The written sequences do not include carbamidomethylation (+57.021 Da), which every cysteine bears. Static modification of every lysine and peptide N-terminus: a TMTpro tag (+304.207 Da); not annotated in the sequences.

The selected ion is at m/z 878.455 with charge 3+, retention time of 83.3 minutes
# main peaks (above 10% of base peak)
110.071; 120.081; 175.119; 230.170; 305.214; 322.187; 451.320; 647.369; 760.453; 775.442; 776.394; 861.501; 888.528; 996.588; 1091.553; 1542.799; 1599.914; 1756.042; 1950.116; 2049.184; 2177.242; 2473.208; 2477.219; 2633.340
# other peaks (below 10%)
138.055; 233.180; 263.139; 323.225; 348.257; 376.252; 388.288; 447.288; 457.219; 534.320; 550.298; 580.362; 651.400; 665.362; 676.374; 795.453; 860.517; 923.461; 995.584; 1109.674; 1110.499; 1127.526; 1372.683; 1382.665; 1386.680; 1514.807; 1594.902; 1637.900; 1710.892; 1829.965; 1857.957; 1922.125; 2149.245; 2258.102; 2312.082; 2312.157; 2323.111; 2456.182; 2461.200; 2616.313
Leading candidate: AASMGCNNKPAFPELDFR, near certain, 99%
Modifications: only the fixed ones; Elemental formula: C103[13C]14H183N27[15N]4O33S2; Monoisotopic mass: 2632.3387 Da; Share of listed intensity explained: 37%; Neutral mass: 2632.343 Da; Stretches of unproven order: G5-N7, P10-A11, P13-E14, L15-D16
Labelled peaks:
- 175.119: y(1)
- 322.187: y(2)
- 550.298: y(4)
- 776.394: y(6)
- 923.461: y(7)
- 1091.553: y(9)
- 1637.900: y(11)
- 2258.102: y(17)
- 376.252: b(1)
- 447.288: b(2)
- 534.320: b(3)
- 665.362: b(4)
- 1110.499: b(8)
- 1542.799: b(9)
- 1710.892: b(11)
- 1857.957: b(12)
- 2312.157: b(16)
- 348.257: a(1)
- 1514.807: a(9)
- 1829.965: a(12)
- 2633.340: p
- 120.081: Imm-F
- 305.214: cleaved tag

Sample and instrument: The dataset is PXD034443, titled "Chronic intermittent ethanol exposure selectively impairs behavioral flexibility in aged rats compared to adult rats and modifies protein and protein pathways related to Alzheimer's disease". The biological source of the sample is Rattus norvegicus. Conditions of this sample: material: hippocampus; time: young adult (8 weeks old at start); tmt mix: ethanol gavage and water gavage rats; fraction: 8. The proteins underwent trypsin digestion. Data were collected on Q Exactive HF.